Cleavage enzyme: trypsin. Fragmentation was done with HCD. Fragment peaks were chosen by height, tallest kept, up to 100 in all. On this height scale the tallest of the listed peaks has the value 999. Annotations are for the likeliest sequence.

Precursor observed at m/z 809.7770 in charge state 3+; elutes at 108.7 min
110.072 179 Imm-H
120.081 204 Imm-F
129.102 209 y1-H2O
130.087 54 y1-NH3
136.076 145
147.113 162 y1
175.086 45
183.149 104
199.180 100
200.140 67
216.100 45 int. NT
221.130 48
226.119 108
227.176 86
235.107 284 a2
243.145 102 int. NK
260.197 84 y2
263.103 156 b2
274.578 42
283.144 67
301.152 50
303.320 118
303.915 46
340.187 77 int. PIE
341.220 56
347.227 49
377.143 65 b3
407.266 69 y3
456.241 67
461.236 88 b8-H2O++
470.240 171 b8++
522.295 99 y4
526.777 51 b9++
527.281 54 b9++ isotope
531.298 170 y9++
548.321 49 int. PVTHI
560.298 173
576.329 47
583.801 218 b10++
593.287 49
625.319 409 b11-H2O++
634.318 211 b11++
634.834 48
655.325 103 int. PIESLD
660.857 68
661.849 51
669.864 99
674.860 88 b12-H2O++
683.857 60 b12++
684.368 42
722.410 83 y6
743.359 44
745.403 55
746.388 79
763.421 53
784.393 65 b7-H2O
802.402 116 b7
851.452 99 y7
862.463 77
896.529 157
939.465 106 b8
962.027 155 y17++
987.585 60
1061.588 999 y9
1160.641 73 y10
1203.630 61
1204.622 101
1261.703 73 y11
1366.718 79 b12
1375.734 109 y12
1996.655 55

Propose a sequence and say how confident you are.
1. DFNKPVTHINTVPIESLDFLK (confidence 0.90)